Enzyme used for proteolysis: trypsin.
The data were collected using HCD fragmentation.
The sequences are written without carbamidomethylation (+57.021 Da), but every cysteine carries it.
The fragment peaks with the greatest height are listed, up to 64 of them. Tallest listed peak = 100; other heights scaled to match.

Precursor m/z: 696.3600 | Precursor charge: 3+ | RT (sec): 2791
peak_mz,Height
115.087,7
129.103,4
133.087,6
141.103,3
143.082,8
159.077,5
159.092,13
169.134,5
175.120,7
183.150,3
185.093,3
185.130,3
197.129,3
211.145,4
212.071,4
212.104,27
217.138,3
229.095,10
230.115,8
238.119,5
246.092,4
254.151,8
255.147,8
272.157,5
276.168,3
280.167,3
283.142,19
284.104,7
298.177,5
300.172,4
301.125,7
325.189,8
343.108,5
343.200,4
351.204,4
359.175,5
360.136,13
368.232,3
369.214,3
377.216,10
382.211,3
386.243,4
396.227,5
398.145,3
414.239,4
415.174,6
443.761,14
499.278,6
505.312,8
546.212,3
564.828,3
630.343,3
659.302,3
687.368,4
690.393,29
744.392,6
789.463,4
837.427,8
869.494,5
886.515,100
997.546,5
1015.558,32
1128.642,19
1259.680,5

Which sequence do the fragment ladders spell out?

The precursor has m/z 696.3600 and charge 3+, which gives a neutral mass of 2086.058 Da.

y ladder from the C-terminus, baseline water + proton = 19.018:
y1 175.120: +156.102 = R
y2 276.168: +101.048 = T
y3 377.216: +101.048 = T
y4 505.312: +128.096 = K
y6 690.393: +185.081 = a gap that could be A + N, or G + Q
y7 789.463: +99.070 = V
y8 886.515: +97.052 = P
y9 1015.558: +129.043 = E
y10 1128.642: +113.084 = L/I
y11 1259.680: +131.038 = M
Delta mass, final y ion to intact peptide (MH+): 827.39 = a gap, left open

Starting from a proton (1.007), the b series reads from the N-terminus:
b2 143.082: +142.075 = tentatively A + A
b3 230.115: +87.033 = S
b5 414.239: +184.124 = a gap that could be A + L/I

Given the precursor mass, the b ion at 414.239 and the y ion at 1259.680 break bonds that are 414.15 apart: a gap, left open

These singly charged ions give only part of the sequence: [142.075]S[184.124][414.15]MLEPV[185.081]KTTR. L stands for leucine or isoleucine, which have the same mass.

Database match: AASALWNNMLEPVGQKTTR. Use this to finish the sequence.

142.075 = AA (calculated 142.074)
184.124 = AL (calculated 184.121)
414.15 = WNN (calculated 414.165)
185.081 = GQ (calculated 185.080)
Whole peptide: calculated 2086.063 Da, measured 2086.058.

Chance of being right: 90%
Fragment matches:
a2	115.087
b2	143.082
AS internal	159.077
imm W	159.092
PV-CO internal	169.134
y1	175.120
AL internal	185.130
PV internal	197.129
b3-H2O	212.104
NN internal	229.095
b3	230.115
NM internal	246.092
PVG internal	254.151
y2	276.168
b4-H2O	283.142
LW internal	300.172
ASAL internal	343.200
NML internal	359.175
NNM internal	360.136
y3	377.216
PVGQ internal	382.211
a5	386.243
b5-H2O	396.227
b5	414.239
WNN internal	415.174
y8^2	443.761
y9-H2O^2	499.278
y4	505.312
WNNM internal	546.212
y10^2	564.828
y11^2	630.343
y12^2	687.368
y6	690.393
y13^2	744.392
y7	789.463
y14^2	837.427
y8-NH3	869.494
y8	886.515
y9-H2O	997.546
y9	1015.558
y10	1128.642
y11	1259.680